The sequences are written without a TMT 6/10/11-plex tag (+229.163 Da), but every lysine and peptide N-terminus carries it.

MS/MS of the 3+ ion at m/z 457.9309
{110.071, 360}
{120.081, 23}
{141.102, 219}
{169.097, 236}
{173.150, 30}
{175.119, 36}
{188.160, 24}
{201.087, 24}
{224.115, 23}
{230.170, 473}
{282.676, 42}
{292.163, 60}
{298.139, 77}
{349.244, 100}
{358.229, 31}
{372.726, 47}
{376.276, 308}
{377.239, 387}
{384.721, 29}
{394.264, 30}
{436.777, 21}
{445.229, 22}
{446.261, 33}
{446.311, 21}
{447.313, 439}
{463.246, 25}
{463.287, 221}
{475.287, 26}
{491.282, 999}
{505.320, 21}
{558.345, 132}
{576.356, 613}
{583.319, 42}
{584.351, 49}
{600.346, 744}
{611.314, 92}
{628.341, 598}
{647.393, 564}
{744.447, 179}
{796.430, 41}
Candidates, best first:
1) FNHPAEAK	0.99
Molecular formula: C57[13C]8H100N14[15N]2O16; Error: -0.3 ppm; Measured neutral mass: 1370.771 Da
Fragment assignments: [(110.071, "immonium H"), (120.081, "immonium F"), (141.102, "PA-CO internal"), (169.097, "PA internal"), (201.087, "AE internal"), (230.170, "intact tag"), (298.139, "PAE internal"), (349.244, "a1"), (372.726, "y5(2+)"), (376.276, "y1"), (377.239, "b1"), (447.313, "y2"), (463.246, "b6(2+)"), (463.287, "a2"), (491.282, "b2"), (558.345, "y3-H2O"), (576.356, "y3"), (600.346, "a3"), (611.314, "b3-NH3"), (628.341, "b3"), (647.393, "y4"), (744.447, "y5"), (796.430, "b5")]

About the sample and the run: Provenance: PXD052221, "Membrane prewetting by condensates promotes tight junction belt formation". The sample was sourced from Canis lupus familiaris. Sample details: strain: MDCK-II. The sample was digested using trypsin. Instrument | Orbitrap Fusion Lumos.